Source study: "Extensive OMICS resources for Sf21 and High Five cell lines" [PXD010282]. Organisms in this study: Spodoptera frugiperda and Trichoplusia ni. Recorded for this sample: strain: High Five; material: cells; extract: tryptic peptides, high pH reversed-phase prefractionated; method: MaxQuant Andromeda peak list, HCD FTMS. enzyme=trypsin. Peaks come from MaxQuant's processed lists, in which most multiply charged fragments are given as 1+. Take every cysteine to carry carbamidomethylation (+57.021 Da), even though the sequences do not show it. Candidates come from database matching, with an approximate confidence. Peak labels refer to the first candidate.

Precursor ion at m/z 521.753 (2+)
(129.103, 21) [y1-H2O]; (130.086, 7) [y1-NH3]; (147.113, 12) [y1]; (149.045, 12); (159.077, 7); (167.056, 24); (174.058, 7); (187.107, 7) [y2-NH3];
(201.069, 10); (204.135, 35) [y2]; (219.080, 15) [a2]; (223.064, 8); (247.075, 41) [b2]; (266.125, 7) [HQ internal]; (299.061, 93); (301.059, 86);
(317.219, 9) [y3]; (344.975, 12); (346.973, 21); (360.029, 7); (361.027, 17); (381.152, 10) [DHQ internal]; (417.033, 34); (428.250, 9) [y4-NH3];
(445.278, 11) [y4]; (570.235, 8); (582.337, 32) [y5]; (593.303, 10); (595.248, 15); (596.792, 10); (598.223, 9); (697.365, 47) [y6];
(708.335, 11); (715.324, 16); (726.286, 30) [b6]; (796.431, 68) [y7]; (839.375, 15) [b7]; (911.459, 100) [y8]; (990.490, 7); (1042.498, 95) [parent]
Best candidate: MDVDHQIGK - 99%
Mods: none
Formula: C43H71N13O15S
Share of listed intensity explained: 57%
Backbone bonds with an ion: 8 of 8
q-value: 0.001
Precursor neutral mass: 1041.491 Da
Peptide ends: one end was not made by the enzyme